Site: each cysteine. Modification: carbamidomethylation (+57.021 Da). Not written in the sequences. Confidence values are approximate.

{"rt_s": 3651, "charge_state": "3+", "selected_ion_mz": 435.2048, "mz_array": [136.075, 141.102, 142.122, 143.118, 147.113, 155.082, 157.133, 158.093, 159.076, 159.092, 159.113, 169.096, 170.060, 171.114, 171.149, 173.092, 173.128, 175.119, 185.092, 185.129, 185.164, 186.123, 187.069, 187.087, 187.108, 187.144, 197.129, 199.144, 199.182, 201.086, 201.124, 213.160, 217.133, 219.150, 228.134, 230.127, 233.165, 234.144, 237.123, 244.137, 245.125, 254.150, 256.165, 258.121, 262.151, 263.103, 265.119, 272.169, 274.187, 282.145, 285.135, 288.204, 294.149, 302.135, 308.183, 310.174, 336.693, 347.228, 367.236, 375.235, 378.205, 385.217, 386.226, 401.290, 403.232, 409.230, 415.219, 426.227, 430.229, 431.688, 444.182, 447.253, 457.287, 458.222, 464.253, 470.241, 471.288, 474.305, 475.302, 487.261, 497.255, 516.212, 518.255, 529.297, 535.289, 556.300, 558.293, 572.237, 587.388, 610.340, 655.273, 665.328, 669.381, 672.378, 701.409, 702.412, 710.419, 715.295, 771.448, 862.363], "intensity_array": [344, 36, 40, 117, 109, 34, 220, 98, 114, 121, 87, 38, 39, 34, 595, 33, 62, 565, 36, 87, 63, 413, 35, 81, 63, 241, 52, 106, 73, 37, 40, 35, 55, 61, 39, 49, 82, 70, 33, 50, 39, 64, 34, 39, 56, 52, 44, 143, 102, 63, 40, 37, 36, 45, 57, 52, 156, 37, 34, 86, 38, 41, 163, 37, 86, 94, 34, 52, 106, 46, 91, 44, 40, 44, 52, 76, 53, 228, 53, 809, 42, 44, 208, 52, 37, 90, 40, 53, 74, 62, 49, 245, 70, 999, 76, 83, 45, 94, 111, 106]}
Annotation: 157.133 a_2, 158.093 y_1-NH3, 159.092 imm. W, 175.119 y_1, 185.129 b_2, 256.165 b_3, 426.227 y_3, 431.688 y_6^2, 516.212 y_7-NH3^2, 715.295 y_5, 862.363 y_6
Call: ALAWFECHNR
Posterior probability: 0.35
Precursor neutral mass: 1302.593 Da

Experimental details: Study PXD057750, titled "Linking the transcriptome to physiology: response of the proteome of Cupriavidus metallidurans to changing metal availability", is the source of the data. Organism: Cupriavidus metallidurans CH34. Recorded for this sample: medium: Tris-buffered mineral salt medium with sodium gluconate. The protease used was trypsin. The mass spectrometer used was Orbitrap Exploris 480, with HCD as the fragmentation method.